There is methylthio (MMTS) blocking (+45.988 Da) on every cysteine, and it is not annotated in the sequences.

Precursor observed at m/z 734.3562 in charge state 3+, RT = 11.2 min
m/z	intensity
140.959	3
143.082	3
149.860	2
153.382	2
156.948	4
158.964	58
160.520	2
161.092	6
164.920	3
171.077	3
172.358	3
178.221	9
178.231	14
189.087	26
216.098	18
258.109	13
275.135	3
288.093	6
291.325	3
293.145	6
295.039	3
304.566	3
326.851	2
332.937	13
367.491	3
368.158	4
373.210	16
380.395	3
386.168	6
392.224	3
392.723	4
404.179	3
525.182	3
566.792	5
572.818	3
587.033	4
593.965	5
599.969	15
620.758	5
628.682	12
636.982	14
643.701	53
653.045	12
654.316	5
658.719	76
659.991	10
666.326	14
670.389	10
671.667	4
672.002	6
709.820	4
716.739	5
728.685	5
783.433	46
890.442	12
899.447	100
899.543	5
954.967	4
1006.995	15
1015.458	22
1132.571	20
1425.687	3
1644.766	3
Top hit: STSQPESSHKPHDPQGKPEK
Posterior probability: 90%
Could also be: none close
Theoretical neutral mass: 2200.0509 Da | Explained intensity: 41% | Source protein: Protein Jumonji (Jarid2, Q62315) | Order taken from the database: S1-T2, S3-Q4, P5-K10, P11-D13, P14-K17, P18-K20
Peak labels: 899.447 -> y16++; 783.433 -> y7; 189.087 -> b2; 1132.571 -> y10; 373.210 -> y3; 1006.995 -> y18++; 666.326 -> internal-PESSHK; 258.109 -> b3-H2O; 890.442 -> y16-H2O++; 161.092 -> a2; 386.168 -> b4-H2O; 672.002 -> y18+++ M+1; 728.685 -> precursor-NH3+++; 566.792 -> y10++; 954.967 -> y17-NH3++; 671.667 -> y18+++; 709.820 -> b13++; 404.179 -> b4; 392.224 -> y7++; 171.077 -> b2-H2O

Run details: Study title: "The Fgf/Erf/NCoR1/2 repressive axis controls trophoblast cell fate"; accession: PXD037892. Taxonomy: Mus musculus. Experimental condition: strain: TSGFP trophoblast stem cell line; material: trophoblast stem cells; genotype: Tbl1x-3xFlag overexpression; treatment: PD0325901; dose: 3 µM; extract: anti-FLAG co-immunoprecipitation of nuclear extract, on-bead digest; method: Orbitrap Fusion Lumos. The protein sample was treated with trypsin for digestion. Fragment ions were generated by HCD.